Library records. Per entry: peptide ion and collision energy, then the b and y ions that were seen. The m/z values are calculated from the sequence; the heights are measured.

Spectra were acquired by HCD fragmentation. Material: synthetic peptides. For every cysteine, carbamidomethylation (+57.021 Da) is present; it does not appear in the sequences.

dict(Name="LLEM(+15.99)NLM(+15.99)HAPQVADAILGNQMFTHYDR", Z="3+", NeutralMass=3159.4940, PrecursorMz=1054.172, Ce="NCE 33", ions=[
    (175.12,41,"y(1)"),
    (227.18,28,"b(2)"),
    (453.21,26,"y(3)"),
    (590.27,27,"y(4)"),
    (691.32,35,"y(5)"),
    (691.32,35,"y(11)²⁺"),
    (838.38,18,"y(6)"),
    (969.42,22,"y(7)"),
    (1085.51,28,"b(9)"),
    (1211.53,28,"y(9)"),
    (1268.55,100,"y(10)"),
    (1381.63,51,"y(11)")
])

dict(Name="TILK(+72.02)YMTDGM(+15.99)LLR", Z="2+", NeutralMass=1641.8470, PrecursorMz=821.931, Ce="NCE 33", ions=[
    (175.12,73,"y(1)"),
    (215.14,100,"b(2)"),
    (288.20,74,"y(2)"),
    (328.22,17,"b(3)"),
    (528.34,16,"b(4)"),
    (605.34,20,"y(5)"),
    (720.37,20,"y(6)"),
    (821.42,37,"y(7)"),
    (822.44,76,"b(6)"),
    (952.46,53,"y(8)"),
    (1115.52,94,"y(9)"),
    (1315.64,20,"y(10)"),
    (1428.72,11,"y(11)")
])

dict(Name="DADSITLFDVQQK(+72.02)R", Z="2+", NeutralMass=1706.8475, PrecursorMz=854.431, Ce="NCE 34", ions=[
    (175.12,16,"y(1)"),
    (187.07,23,"b(2)"),
    (302.10,17,"b(3)"),
    (375.24,7,"y(2)"),
    (389.13,21,"b(4)"),
    (502.21,2,"b(5)"),
    (503.29,10,"y(3)"),
    (603.26,6,"b(6)"),
    (631.35,21,"y(4)"),
    (716.35,1,"b(7)"),
    (730.42,41,"y(5)"),
    (845.45,47,"y(6)"),
    (992.52,81,"y(7)"),
    (1105.60,41,"y(8)"),
    (1206.65,100,"y(9)"),
    (1319.73,10,"y(10)"),
    (1406.76,4,"y(11)")
])

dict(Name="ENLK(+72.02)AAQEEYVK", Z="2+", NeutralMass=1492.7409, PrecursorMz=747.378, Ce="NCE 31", ions=[
    (147.11,30,"y(1)"),
    (244.09,72,"b(2)"),
    (246.18,15,"y(2)"),
    (350.19,1,"b(6)²⁺"),
    (357.18,23,"b(3)"),
    (409.24,21,"y(3)"),
    (414.22,1,"b(7)²⁺"),
    (478.74,1,"b(8)²⁺"),
    (538.29,16,"y(4)"),
    (543.26,1,"b(9)²⁺"),
    (557.29,5,"b(4)"),
    (569.29,7,"y(9)²⁺"),
    (625.83,3,"y(10)²⁺"),
    (628.33,4,"b(5)"),
    (667.33,14,"y(5)"),
    (699.37,1,"b(6)"),
    (795.39,19,"y(6)"),
    (827.43,1,"b(7)"),
    (866.43,54,"y(7)"),
    (937.46,100,"y(8)"),
    (956.47,1,"b(8)"),
    (1085.51,1,"b(9)"),
    (1137.58,34,"y(9)"),
    (1250.66,11,"y(10)"),
    (1347.64,1,"b(11)"),
    (1364.71,1,"y(11)")
])

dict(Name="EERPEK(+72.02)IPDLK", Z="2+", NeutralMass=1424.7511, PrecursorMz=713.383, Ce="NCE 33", ions=[
    (147.11,38,"y(1)"),
    (260.20,78,"y(2)"),
    (415.19,7,"b(3)"),
    (421.21,3,"b(6)²⁺"),
    (472.28,48,"y(4)"),
    (584.34,4,"y(9)²⁺"),
    (641.29,11,"b(5)"),
    (648.86,9,"y(10)²⁺"),
    (841.41,22,"b(6)"),
    (954.49,45,"b(7)"),
    (1011.57,6,"y(8)"),
    (1051.54,3,"b(8)"),
    (1166.57,100,"b(9)"),
    (1279.65,10,"b(10)")
])

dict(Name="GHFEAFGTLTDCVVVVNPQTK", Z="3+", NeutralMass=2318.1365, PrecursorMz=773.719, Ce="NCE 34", ions=[
    (147.11,58,"y(1)"),
    (195.09,23,"b(2)"),
    (248.16,13,"y(2)"),
    (342.16,15,"b(3)"),
    (473.27,100,"y(4)"),
    (531.26,16,"b(10)²⁺"),
    (542.24,24,"b(5)"),
    (587.31,37,"y(5)"),
    (686.38,60,"y(6)"),
    (689.30,23,"b(6)"),
    (746.33,16,"b(7)"),
    (785.45,61,"y(7)"),
    (847.37,27,"b(8)"),
    (884.52,65,"y(8)"),
    (960.46,16,"b(9)")
])

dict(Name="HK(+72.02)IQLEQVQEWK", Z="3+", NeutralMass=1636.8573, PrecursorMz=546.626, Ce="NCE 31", ions=[
    (147.11,33,"y(1)"),
    (290.17,52,"b(4)²⁺"),
    (333.19,50,"y(2)"),
    (338.18,33,"b(2)"),
    (345.18,2,"y(5)²⁺"),
    (346.71,10,"b(5)²⁺"),
    (451.27,24,"b(3)"),
    (475.26,5,"b(7)²⁺"),
    (524.79,13,"b(8)²⁺"),
    (579.32,100,"b(4)"),
    (590.29,35,"y(4)"),
    (653.34,11,"b(10)²⁺"),
    (689.36,39,"y(5)"),
    (692.41,37,"b(5)"),
    (817.42,19,"y(6)"),
    (821.45,21,"b(6)"),
    (946.46,18,"y(7)"),
    (949.51,1,"b(7)"),
    (1059.55,6,"y(8)")
])

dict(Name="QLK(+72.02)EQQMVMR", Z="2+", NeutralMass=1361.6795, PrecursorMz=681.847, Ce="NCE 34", ions=[
    (175.12,34,"y(1)"),
    (242.15,11,"b(2)"),
    (306.16,26,"y(2)"),
    (405.23,19,"y(3)"),
    (442.27,10,"b(3)"),
    (536.27,28,"y(4)"),
    (561.28,5,"y(8)²⁺"),
    (571.31,2,"b(4)"),
    (617.82,2,"y(9)²⁺"),
    (664.33,41,"y(5)"),
    (699.37,1,"b(5)"),
    (792.39,62,"y(6)"),
    (921.43,100,"y(7)"),
    (1121.54,86,"y(8)"),
    (1234.63,7,"y(9)")
])

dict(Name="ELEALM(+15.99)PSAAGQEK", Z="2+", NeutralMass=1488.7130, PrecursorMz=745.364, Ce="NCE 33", ions=[
    (147.11,12,"y(1)"),
    (243.13,13,"b(2)"),
    (276.16,3,"y(2)"),
    (372.18,10,"b(3)"),
    (404.21,2,"y(3)"),
    (443.21,9,"b(4)"),
    (461.24,10,"y(4)"),
    (467.72,2,"y(9)²⁺"),
    (532.27,11,"y(5)"),
    (556.30,3,"b(5)"),
    (603.31,8,"y(6)"),
    (690.34,7,"y(7)"),
    (703.33,1,"b(6)"),
    (787.39,100,"y(8)"),
    (934.43,21,"y(9)"),
    (1047.51,10,"y(10)"),
    (1118.55,7,"y(11)"),
    (1214.57,2,"b(12)"),
    (1247.59,3,"y(12)")
])

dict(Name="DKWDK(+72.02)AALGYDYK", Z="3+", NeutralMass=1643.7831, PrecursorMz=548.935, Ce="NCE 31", ions=[
    (147.11,16,"y(1)"),
    (213.11,2,"y(3)²⁺"),
    (244.13,14,"b(2)"),
    (273.12,1,"b(4)²⁺"),
    (294.64,1,"y(4)²⁺"),
    (310.18,52,"y(2)"),
    (373.18,17,"b(5)²⁺"),
    (379.69,5,"y(6)²⁺"),
    (408.70,9,"b(6)²⁺"),
    (425.20,15,"y(3)"),
    (430.21,6,"b(3)"),
    (444.22,6,"b(7)²⁺"),
    (500.76,1,"b(8)²⁺"),
    (545.24,9,"b(4)"),
    (588.27,12,"y(4)"),
    (645.29,100,"y(5)"),
    (668.31,1,"b(11)²⁺"),
    (745.35,25,"b(5)"),
    (749.85,1,"b(12)²⁺"),
    (758.37,45,"y(6)"),
    (816.39,28,"b(6)"),
    (829.41,22,"y(7)"),
    (887.43,29,"b(7)"),
    (900.45,14,"y(8)"),
    (1000.51,4,"b(8)"),
    (1057.53,2,"b(9)"),
    (1100.56,1,"y(9)"),
    (1335.62,1,"b(11)")
])

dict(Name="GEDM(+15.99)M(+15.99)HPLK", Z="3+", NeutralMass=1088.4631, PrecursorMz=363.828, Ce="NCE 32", ions=[
    (147.11,62,"y(1)"),
    (179.13,18,"y(3)²⁺"),
    (187.07,71,"b(2)"),
    (247.66,4,"y(4)²⁺"),
    (260.20,18,"y(2)"),
    (302.10,9,"b(3)"),
    (321.18,13,"y(5)²⁺"),
    (357.25,90,"y(3)"),
    (394.69,36,"y(6)²⁺"),
    (452.21,100,"y(7)²⁺"),
    (494.31,17,"y(4)"),
    (516.73,1,"y(8)²⁺"),
    (641.34,24,"y(5)"),
    (788.38,1,"y(6)")
])

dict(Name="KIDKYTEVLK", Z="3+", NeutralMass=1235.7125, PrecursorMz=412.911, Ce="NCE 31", ions=[
    (147.11,100,"y(1)"),
    (180.14,2,"y(3)²⁺"),
    (242.19,4,"b(2)"),
    (260.20,24,"y(2)"),
    (295.18,2,"y(5)²⁺"),
    (324.69,8,"b(5)²⁺"),
    (357.21,12,"b(3)"),
    (359.27,12,"y(3)"),
    (375.21,11,"b(6)²⁺"),
    (376.71,3,"y(6)²⁺"),
    (439.73,2,"b(7)²⁺"),
    (440.76,21,"y(7)²⁺"),
    (485.31,6,"b(4)"),
    (488.31,23,"y(4)"),
    (498.27,20,"y(8)²⁺"),
    (545.81,12,"b(9)²⁺"),
    (554.82,35,"y(9)²⁺"),
    (589.36,49,"y(5)"),
    (648.37,4,"b(5)"),
    (749.42,2,"b(6)"),
    (752.42,21,"y(6)"),
    (878.46,5,"b(7)"),
    (880.51,6,"y(7)"),
    (977.53,8,"b(8)"),
    (995.54,4,"y(8)")
])

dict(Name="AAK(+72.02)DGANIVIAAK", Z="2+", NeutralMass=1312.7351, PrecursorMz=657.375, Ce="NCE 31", ions=[
    (143.08,52,"b(2)"),
    (147.11,39,"y(1)"),
    (218.15,34,"y(2)"),
    (289.19,66,"y(3)"),
    (343.20,100,"b(3)"),
    (400.26,1,"y(8)²⁺"),
    (402.27,56,"y(4)"),
    (407.21,9,"b(8)²⁺"),
    (458.22,24,"b(4)"),
    (501.34,29,"y(5)"),
    (515.25,7,"b(5)"),
    (584.32,1,"b(12)²⁺"),
    (586.28,3,"b(6)"),
    (586.34,36,"y(11)²⁺"),
    (614.42,17,"y(6)"),
    (700.33,7,"b(7)"),
    (728.47,36,"y(7)"),
    (799.50,17,"y(8)"),
    (813.41,6,"b(8)"),
    (856.53,60,"y(9)"),
    (971.55,91,"y(10)"),
    (1025.56,3,"b(10)"),
    (1171.67,1,"y(11)")
])